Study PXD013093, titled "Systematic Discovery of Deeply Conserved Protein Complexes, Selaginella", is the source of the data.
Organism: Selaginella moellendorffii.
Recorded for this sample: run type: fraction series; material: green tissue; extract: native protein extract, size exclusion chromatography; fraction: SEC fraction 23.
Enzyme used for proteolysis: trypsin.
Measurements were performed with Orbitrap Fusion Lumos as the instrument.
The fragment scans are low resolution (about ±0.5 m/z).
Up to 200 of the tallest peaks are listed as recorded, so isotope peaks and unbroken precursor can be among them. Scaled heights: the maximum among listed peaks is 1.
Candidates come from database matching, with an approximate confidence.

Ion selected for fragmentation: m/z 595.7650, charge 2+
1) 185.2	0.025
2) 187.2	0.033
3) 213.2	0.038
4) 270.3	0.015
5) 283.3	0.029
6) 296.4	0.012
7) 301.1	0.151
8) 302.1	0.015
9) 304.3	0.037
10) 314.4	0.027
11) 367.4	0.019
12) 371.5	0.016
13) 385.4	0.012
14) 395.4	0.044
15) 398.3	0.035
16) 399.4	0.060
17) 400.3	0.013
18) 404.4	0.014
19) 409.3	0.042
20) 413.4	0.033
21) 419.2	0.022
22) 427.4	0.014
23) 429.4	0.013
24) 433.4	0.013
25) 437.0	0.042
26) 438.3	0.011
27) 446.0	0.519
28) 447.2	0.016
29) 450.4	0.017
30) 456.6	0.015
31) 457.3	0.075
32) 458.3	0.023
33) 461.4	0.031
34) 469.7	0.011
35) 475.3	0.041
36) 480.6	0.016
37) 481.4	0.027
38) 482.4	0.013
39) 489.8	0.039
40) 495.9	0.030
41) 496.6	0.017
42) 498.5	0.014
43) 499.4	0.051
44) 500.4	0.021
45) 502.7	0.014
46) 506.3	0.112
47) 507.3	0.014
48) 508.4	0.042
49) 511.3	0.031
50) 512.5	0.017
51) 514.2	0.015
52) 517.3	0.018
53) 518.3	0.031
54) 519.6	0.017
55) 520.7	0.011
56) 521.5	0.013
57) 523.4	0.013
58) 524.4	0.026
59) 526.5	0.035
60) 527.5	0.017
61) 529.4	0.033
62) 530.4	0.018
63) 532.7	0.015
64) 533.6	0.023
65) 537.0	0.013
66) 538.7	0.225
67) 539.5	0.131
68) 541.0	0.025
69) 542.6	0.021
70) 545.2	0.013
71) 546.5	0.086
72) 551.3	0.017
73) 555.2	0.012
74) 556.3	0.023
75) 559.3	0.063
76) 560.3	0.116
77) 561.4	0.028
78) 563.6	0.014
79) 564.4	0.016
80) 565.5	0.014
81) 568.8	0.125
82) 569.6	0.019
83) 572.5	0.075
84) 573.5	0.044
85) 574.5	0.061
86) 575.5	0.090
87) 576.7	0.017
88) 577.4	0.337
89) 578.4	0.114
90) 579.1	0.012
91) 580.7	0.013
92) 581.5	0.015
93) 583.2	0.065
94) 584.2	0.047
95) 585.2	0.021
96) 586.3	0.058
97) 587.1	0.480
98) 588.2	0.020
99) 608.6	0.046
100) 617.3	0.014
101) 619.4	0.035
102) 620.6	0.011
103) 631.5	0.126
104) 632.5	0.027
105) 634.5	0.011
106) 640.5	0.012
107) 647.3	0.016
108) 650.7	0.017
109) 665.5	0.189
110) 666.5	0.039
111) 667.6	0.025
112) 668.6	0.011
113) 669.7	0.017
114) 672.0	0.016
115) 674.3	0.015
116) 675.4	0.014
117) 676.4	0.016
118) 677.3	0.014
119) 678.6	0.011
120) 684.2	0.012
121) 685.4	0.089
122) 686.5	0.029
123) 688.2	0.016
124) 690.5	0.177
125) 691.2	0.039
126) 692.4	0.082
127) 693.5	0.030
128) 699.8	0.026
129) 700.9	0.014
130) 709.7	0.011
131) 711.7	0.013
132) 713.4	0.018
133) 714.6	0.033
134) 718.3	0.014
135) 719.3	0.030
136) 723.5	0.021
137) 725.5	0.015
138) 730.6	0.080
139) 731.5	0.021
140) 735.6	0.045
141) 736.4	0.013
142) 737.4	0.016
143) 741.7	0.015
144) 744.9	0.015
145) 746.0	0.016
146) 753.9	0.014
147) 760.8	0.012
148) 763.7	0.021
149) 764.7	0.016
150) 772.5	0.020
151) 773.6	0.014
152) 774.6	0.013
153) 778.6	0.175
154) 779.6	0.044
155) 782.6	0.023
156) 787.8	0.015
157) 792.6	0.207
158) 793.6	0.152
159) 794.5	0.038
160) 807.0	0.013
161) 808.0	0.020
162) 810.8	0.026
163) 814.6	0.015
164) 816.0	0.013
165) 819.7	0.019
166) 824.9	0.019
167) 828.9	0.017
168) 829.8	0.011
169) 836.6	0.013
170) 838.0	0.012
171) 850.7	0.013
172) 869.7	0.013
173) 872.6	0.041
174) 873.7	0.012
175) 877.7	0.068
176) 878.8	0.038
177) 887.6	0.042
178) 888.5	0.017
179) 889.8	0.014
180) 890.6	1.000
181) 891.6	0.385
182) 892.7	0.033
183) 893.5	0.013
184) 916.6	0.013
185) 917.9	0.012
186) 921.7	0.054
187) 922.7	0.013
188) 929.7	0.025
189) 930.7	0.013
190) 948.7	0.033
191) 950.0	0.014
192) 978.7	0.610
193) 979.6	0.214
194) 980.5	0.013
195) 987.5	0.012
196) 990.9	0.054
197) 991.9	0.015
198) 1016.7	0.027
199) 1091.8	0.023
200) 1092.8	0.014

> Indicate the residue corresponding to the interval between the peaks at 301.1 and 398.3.
The spacing comes out at 97.2. That corresponds to proline (P), residue mass 97.1.

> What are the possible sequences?
GGWPTWSDER (very high)

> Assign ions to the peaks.
283.3 (b(3)-H2O), 301.1 (b(3)), 304.3 (y(2)), 398.3 (b(4)), 419.2 (y(3)), 446.0 (y(7)^2), 481.4 (b(5)-H2O), 499.4 (b(5)), 500.4 (b(5) 13C), 506.3 (y(4)), 507.3 (y(4) 13C), 538.7 (y(8)^2), 587.1 (p-H2O^2), 685.4 (b(6)), 686.5 (b(6) 13C), 692.4 (y(5)), 693.5 (y(5) 13C), 887.6 (b(8)), 888.5 (b(8) 13C), 890.6 (y(7)), 891.6 (y(7) 13C)

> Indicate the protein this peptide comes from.
Dipeptidylpeptidase IV N-terminal domain-containing protein (SELMODRAFT_121622, D8SPD4), residues 208 to 217.